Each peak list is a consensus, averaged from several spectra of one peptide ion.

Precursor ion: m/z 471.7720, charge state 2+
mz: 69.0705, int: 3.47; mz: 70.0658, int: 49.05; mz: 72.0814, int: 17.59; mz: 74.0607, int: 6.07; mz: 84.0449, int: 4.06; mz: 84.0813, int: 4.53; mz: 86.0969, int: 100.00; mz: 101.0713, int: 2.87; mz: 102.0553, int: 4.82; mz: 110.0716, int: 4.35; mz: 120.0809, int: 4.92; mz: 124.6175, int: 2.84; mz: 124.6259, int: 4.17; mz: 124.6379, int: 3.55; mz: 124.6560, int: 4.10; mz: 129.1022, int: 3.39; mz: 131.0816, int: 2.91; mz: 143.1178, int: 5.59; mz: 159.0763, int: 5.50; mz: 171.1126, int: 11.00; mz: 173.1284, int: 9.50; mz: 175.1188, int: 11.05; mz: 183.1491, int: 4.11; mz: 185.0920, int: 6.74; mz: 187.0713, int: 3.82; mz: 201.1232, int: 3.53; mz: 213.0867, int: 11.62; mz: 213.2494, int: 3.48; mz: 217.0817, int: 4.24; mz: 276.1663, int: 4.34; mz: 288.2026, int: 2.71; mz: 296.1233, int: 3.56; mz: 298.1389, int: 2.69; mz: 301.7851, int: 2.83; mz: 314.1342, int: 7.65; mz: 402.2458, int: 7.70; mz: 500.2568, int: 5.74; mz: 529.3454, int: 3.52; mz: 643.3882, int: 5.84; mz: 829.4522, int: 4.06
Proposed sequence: IGENI(+14.02)NIR
Confidence in the match: 99%
Formula: C40H71N13O13
Calculated monoisotopic mass: 941.5294 Da
Residues whose order the peaks leave open: none
Peak identities:
- y1, 175.1188
- y2, 288.2026
- y3, 402.2458
- y4, 529.3454
- y5, 643.3882
- y7, 829.4522
- b2, 171.1126
- a2, 143.1178
- GE-CO internal, 159.0763
- GE internal, 187.0713
- immonium E-H2O, 84.0449
- immonium L/I, 86.0969
- immonium E, 102.0553

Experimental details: The sample under study is from Escherichia coli. How were the ions fragmented? By HCD.